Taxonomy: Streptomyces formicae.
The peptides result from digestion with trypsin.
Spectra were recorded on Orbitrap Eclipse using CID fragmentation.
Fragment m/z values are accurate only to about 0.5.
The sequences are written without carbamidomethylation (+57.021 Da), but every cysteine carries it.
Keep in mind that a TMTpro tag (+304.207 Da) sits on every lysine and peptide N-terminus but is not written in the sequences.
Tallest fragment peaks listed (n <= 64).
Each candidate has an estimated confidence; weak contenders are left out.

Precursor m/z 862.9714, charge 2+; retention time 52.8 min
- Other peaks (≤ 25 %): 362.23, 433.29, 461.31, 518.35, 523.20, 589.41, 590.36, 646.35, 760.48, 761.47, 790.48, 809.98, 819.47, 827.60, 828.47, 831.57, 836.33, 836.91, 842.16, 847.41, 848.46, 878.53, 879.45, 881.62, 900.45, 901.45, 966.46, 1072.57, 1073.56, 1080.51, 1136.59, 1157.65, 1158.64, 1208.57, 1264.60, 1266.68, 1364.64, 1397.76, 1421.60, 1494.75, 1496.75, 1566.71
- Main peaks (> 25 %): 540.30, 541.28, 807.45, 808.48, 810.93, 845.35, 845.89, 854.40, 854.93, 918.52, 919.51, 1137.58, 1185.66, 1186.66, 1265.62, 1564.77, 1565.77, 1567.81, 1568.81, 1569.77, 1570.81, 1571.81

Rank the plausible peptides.
GVGAGNSAPGLPGGPGR
Conf.: secure, 99%
Competing matches: none close

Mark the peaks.
362.23 [b1] | 433.29 [a2] | 461.31 [b2] | 518.35 [b3] | 523.20 [y6-NH3] | 540.30 [y6] | 589.41 [b4] | 590.36 [b4 isotope] | 646.35 [b5] | 760.48 [b6] | 790.48 [y9-NH3] | 807.45 [y9] | 819.47 [a7] | 847.41 [b7] | 854.40 [prec-H2O++] | 854.93 [prec-NH3++] | 878.53 [y10] | 900.45 [b8-H2O] | 901.45 [b8-NH3] | 918.52 [b8] | 1072.57 [b10] | 1136.59 [y13] | 1157.65 [a11] | 1185.66 [b11] | 1264.60 [y15]

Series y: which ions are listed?
y6, y9, y10, y13 and y15.

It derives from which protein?
histidine kinase (KY5_5722c, A0A291QG21), residues 756 to 772.

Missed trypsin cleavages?
It has none.

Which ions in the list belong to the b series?
b1, b2, b3, b4, b5, b6, b7, b8, b10 and b11.